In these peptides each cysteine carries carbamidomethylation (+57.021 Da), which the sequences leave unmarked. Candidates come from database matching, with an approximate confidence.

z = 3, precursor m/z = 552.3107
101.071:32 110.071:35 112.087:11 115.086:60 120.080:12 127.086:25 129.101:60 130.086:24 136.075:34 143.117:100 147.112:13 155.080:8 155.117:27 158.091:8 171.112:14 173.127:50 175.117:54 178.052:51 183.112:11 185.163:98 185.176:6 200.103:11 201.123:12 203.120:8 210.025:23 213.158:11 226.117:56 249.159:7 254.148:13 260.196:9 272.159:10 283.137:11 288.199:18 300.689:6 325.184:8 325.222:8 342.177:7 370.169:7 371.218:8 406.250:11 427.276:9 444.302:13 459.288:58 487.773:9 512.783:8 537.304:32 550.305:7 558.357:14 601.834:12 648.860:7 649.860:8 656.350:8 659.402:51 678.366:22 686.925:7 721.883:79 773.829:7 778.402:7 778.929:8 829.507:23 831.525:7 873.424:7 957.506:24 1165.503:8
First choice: VLSGPQVTVTNDRLR
Chance of being right: 99%
Other candidates: none
Precursor mass error: -3.6 ppm
Bonds covered: 8 of 14
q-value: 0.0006
Protein match: Integral membrane protein (SCO2196, Q9S2P0)
Location: 189-203
Taxon: Streptomyces coelicolor
Measured neutral mass: 1653.910 Da
Stretches of unproven order: V1-L2, P5-Q6, T8-D12
Peak identities: 101.071 (immonium Q), 112.087 (immonium R-17), 158.091 (y1-17), 175.117 (y1), 185.163 (a2), 213.158 (b2), 283.137 (int(GPQ)), 288.199 (y2), 325.184 (int(PQV)), 370.169 (int(SGPQ)), 427.276 (y3-17), 444.302 (y3), 487.773 (y8^2), 537.304 (y9^2), 649.860 (y11^2), 656.350 (y5-17), 678.366 (y12^2), 721.883 (y13^2), 957.506 (y8-17)

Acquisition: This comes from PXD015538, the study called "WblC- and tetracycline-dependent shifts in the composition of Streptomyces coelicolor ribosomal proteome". Sample: Streptomyces coelicolor A3(2). Recorded for this sample: strain: A3(2); material: 70S ribosome fraction; genotype: wild type; treatment: untreated. Proteolytic enzyme: trypsin. Instrument: Q Exactive, HCD.